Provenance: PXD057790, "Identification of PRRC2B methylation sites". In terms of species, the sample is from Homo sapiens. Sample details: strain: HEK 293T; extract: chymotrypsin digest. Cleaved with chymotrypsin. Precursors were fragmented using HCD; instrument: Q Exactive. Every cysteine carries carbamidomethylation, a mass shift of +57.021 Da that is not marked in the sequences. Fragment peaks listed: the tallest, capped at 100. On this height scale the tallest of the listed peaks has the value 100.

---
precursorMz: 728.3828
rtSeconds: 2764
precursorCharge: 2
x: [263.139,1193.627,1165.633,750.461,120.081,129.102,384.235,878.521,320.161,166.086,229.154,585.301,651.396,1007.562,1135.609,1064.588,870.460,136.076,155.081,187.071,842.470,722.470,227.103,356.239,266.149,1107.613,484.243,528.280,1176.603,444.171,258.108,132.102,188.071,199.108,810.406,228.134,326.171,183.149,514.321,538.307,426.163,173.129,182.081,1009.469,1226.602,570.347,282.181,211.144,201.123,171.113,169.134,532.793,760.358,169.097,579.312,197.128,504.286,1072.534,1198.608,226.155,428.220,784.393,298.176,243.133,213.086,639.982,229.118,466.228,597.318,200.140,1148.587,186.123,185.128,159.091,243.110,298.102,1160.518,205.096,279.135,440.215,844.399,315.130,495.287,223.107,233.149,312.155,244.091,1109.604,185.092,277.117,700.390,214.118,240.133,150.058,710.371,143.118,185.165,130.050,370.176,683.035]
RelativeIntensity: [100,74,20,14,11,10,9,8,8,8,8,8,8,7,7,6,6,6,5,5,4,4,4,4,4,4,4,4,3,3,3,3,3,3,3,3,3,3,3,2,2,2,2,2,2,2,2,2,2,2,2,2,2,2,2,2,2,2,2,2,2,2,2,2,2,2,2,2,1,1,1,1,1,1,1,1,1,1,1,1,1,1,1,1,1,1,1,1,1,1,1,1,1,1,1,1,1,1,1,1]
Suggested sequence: RNLPGLVQEGEPF - 0.99
Mods: none
Error: -0.5 ppm
Matched intensity: 66%
Organism: Homo sapiens
Neutral mass: 1454.751 Da
Stretches of unproven order: R1-L3, P4-G5
Fragment ions: F immonium = 120.08, internal GL-CO = 143.12, internal PG = 155.08, y(1)+ = 166.09, internal GL = 171.11, internal LP-CO = 183.15, internal EG = 187.07, internal EP-CO = 199.11, internal NL-CO = 200.14, internal LP = 211.14, internal EP = 227.10, internal NL = 228.13, internal QE = 258.11, y(2)+ = 263.14, internal QEG = 315.13, a(3)+ = 356.24, b(3)+ = 384.24, internal QEGE = 444.17, b(9)++ = 504.29, b(10)++ = 532.79, b(5)+ = 538.31, b(11)++ = 597.32, b(6)+ = 651.40, a(7)+ = 722.47, b(7)+ = 750.46, b(8)+ = 878.52, b(9)+ = 1007.56, b(10)+ = 1064.59, y(10)+ = 1072.53, a(11)+ = 1165.63, b(11)-NH3+ = 1176.60, b(11)+ = 1193.63